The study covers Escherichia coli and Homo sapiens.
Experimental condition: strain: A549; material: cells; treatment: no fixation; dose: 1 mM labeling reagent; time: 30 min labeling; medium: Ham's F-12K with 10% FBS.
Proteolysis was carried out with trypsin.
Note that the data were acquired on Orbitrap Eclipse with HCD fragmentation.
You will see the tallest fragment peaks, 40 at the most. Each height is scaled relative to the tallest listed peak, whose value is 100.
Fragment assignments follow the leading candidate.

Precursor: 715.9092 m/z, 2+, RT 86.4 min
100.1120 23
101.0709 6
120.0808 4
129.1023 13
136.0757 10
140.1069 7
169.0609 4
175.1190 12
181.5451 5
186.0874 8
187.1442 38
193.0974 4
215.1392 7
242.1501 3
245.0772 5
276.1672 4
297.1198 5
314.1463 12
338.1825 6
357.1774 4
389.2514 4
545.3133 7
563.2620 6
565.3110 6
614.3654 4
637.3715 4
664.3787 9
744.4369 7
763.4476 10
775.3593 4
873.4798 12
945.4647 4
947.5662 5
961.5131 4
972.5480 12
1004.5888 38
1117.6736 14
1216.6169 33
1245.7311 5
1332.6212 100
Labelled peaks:
101.07	immonium Q
136.08	immonium Y
169.06	b2-NH3
175.12	y1
186.09	b2
297.12	b3-NH3
314.15	b3
338.18	y2
565.31	y4
664.38	y5
763.45	y6
947.57	y7
1004.59	y8
1117.67	y9
1245.73	y10
Match: GQQIGK(+56.03)VVQVYR (90%)
Formula: C64H107N19O18
Share of listed intensity explained: 32%
Bond coverage: 9 of 11
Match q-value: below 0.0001